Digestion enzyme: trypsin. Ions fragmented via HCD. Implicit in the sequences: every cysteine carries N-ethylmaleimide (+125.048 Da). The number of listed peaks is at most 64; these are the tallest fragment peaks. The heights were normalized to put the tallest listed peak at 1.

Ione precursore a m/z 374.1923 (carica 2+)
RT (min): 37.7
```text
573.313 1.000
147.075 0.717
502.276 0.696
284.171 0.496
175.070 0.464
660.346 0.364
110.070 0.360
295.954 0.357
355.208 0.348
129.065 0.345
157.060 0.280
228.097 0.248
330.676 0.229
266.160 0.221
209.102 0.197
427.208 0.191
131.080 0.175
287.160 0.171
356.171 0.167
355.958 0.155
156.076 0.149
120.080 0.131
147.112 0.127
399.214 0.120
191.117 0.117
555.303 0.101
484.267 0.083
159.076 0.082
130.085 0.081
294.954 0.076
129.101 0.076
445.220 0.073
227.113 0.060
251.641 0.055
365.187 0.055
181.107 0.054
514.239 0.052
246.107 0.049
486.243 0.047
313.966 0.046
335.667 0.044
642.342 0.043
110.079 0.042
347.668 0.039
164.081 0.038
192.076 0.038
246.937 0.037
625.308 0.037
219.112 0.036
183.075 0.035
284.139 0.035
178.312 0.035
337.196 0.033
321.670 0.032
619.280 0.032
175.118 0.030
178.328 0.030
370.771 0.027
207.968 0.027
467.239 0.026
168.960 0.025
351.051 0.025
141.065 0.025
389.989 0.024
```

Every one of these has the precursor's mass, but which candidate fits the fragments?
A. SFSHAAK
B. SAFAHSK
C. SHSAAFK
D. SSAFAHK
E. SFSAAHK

D, sequence SSAFAHK. Matching b and y ions: 3 for A, 5 for B, 3 for C, 11 for D and 5 for E.

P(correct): 99%
Assigned peaks:
  110.070 imm H
  120.080 imm F
  129.101 y1-18
  130.085 y1-17
  131.080 internal SA-28
  141.065 internal SA-18
  147.075 a2
  147.112 y1
  157.060 b2-18
  159.076 internal SA
  175.070 b2
  181.107 internal AH-28
  191.117 internal AF-28
  209.102 internal AH
  219.112 internal AF
  228.097 b3-18
  246.107 b3
  251.641 y4^2
  266.160 y2-18
  284.171 y2
  287.160 y5^2
  321.670 y6-18^2
  330.676 y6^2
  337.196 y3-18
  355.208 y3
  356.171 internal FAH
  365.187 parent-18^2
  427.208 internal AFAH
  484.267 y4-18
  502.276 y4
  573.313 y5
  660.346 y6